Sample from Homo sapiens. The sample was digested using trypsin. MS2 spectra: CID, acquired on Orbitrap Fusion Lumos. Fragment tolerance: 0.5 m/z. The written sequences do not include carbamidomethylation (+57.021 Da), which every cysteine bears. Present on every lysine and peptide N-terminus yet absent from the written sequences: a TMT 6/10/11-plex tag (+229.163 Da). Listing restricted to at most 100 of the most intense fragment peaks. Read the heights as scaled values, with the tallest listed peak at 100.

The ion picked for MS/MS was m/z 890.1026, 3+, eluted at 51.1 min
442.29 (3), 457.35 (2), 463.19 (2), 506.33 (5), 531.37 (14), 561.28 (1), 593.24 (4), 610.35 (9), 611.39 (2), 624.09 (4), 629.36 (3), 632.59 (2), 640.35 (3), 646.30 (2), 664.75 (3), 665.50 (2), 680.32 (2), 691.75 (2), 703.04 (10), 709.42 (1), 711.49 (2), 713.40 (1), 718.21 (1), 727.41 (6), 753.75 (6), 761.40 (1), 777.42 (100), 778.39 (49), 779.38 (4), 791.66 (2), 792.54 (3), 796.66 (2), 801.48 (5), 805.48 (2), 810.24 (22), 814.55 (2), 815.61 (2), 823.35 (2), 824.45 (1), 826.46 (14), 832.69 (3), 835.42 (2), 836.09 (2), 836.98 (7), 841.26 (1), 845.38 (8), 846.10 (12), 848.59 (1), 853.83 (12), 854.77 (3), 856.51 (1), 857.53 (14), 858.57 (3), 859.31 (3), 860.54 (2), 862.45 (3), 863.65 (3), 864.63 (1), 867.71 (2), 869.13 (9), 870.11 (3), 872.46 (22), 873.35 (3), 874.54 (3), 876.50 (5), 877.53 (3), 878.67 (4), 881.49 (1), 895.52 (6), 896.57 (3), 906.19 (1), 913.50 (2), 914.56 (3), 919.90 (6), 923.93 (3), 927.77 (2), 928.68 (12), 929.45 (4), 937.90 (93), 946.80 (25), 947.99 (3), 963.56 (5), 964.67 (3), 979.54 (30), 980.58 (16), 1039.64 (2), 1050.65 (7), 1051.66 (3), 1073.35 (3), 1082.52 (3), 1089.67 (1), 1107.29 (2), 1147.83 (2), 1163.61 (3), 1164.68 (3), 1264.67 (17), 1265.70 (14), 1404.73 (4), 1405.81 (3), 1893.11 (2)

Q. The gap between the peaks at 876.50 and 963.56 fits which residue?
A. Observed 87.06, residue mass 87.03, matched to serine (S).

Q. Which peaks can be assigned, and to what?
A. y4 506.33, y5 +S 593.24, y6 +S 680.32, y7 +P 777.42, y8 +V 876.50, y9 +S 963.56, y10 +S 1050.65, y14 1404.73, y14^2 703.04, y17^2 +PST 845.38, b8 979.54, b11 +PST 1264.67, b15^2 810.24, b16^2 +S 853.83, b18^2 +SV 946.80, b18-18^2 937.90, y7 isotope 778.39, y8 isotope 877.53, y9 isotope 964.67, b8 isotope 980.58, y10 isotope 1051.66, b11 isotope 1265.70, y14 isotope 1405.81

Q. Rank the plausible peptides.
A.
- QVSSSSSSPSTPSGLSSVPSSPM[+15.9949]SR (prob. 99%)

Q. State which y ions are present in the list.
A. y4, y5, y6, y7, y8, y9, y10, y14 and y17.

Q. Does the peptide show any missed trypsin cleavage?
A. Zero.